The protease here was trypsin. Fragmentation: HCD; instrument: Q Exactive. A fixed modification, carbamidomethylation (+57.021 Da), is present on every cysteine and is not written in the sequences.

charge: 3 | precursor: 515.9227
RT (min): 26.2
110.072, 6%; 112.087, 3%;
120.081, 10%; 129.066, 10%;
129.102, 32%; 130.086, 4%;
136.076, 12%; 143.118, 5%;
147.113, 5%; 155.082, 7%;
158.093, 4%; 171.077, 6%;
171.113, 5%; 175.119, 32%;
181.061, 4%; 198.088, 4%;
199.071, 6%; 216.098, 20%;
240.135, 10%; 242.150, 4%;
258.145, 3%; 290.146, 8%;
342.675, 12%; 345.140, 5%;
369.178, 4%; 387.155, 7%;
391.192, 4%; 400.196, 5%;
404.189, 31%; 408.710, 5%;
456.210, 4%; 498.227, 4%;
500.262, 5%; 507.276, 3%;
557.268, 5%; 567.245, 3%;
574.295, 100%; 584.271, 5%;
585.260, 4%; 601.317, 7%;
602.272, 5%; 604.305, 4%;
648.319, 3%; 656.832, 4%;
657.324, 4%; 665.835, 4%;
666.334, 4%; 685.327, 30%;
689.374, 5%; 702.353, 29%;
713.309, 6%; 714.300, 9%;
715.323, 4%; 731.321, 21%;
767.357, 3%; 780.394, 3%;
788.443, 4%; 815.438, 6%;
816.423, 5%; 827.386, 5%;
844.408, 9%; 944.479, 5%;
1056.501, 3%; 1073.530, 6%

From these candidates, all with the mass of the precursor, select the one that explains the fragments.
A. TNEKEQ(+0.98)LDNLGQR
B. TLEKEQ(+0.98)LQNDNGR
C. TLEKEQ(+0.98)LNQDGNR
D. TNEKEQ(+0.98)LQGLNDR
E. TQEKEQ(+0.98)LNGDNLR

Option D, TNEKEQ(+0.98)LQGLNDR. Ion matches (b and y): 12 for A, 2 for B, 2 for C, 14 for D and 2 for E.

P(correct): 99%
Fragment assignments:
| m/z | ion |
|---|---|
| 112.09 | immonium R-17 |
| 143.12 | int GL-28 |
| 158.09 | y1-17 |
| 171.11 | int GL |
| 175.12 | y1 |
| 198.09 | b2-18 |
| 199.07 | b2-17 |
| 216.10 | b2 |
| 240.14 | int EK-18 |
| 242.15 | int LQ |
| 258.15 | int EK |
| 290.15 | y2 |
| 342.68 | y6-18^2 |
| 345.14 | b3 |
| 404.19 | y3 |
| 456.21 | b4-17 |
| 557.27 | y5-17 |
| 574.30 | y5 |
| 584.27 | b5-18 |
| 601.32 | y10^2 |
| 656.83 | y11-18^2 |
| 657.32 | y11-17^2 |
| 665.84 | y11^2 |
| 666.33 | y11^2 M+1 |
| 685.33 | y6-17 |
| 702.35 | y6 |
| 713.31 | b6-18 |
| 714.30 | b6-17 |
| 731.32 | b6 |
| 815.44 | y7 |
| 827.39 | b7-17 |
| 844.41 | b7 |
| 944.48 | y8 |
| 1056.50 | y9-17 |
| 1073.53 | y9 |